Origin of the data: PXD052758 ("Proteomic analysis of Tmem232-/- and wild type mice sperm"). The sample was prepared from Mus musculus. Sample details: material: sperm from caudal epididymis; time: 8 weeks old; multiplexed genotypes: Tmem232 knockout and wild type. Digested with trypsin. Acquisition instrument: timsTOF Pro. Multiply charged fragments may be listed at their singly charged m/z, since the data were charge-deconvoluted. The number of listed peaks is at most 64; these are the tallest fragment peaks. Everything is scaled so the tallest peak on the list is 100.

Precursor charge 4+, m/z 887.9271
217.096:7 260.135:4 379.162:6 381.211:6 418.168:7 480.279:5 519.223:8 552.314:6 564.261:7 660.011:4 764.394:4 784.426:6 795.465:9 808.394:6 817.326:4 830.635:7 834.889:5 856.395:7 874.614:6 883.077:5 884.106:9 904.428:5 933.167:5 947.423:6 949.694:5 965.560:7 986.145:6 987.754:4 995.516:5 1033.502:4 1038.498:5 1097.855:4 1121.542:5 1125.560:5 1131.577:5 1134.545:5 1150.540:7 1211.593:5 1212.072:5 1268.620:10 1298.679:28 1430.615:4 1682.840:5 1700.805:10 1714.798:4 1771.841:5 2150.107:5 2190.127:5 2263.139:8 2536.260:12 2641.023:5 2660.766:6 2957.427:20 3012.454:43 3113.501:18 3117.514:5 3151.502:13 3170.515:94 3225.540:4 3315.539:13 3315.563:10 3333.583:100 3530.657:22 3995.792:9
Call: NTYGTGC[+57.0215]FLLC[+57.0215]NTGHKC[+57.0215]VFSEHGLLTTVAYK
Assignment confidence: 0.90
PTMs: carbamidomethylation on C7, carbamidomethylation on C11 and carbamidomethylation on C17
Formula: C156H238N42O47S3
Calculated mass: 3547.6687 Da
Error: +3.0 ppm
Bond coverage: 11 of 30
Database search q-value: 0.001
Protein's organism: Mus musculus
Observed mass: 3547.679 Da
Fragment assignments: 381.211 [y3] | 480.279 [y4] | 795.465 [y7] | 965.560 [y9] | 995.516 [y17(2+)] | 1131.577 [y20(2+)] | 1211.593 [y21(2+)] | 3012.454 [y26] | 3113.501 [y27] | 1038.498 [y27(3+)] | 3170.515 [y28] | 3333.583 [y29] | 379.162 [b3] | 3315.563 [y29-18] | 418.168 [b4-18] | 519.223 [b5-18] | 3151.502 [b28-17]